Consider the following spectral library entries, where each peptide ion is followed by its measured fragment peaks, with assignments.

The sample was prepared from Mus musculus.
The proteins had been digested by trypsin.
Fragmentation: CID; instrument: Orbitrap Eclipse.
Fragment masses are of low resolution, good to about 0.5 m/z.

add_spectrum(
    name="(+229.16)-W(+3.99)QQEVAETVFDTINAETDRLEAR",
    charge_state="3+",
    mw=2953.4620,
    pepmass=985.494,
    peak_mz=[322.84,376.22,430.90,644.35,673.02,674.23,692.54,695.15,791.52,805.35,806.41,863.93,886.51,904.42,905.34,906.39,921.41,922.44,926.65,929.60,935.93,941.70,954.61,958.54,963.30,964.18,964.85,965.49,967.80,970.96,971.98,975.22,1026.28,1065.46,1075.78,1104.39,1105.41,1140.35,1157.54,1166.34,1180.66,1196.08,1204.52,1260.14,1268.57,1279.52,1287.66,1290.67,1298.70,1305.50,1341.81,1346.40,1347.20,1355.63,1363.77,1378.50,1390.68,1391.42,1399.26,1400.43,1401.64,1566.56,1567.61,1642.76],
    h=[10,7,6,13,8,6,6,61,8,16,7,8,6,15,10,17,9,6,16,7,34,10,13,7,7,9,6,6,18,16,9,6,7,19,11,8,6,10,8,6,11,9,11,24,9,9,6,8,6,7,10,7,9,100,6,6,8,15,15,36,7,6,16,11],
    ann=["y5++","","y7++","y5 or y11++","","","","y12++","","b4","b4 13C","","b5-H2O","b5","b5 13C","","","","","","","","","b6-NH3","","","","","","","","","y18++","","y19++","b7","b7 13C","y20++","y10-NH3","","","","y21++","","y22++","","","b20++","","","","","","b21++","","","b22++","","","","","b11","",""]
)
Conf.: 85%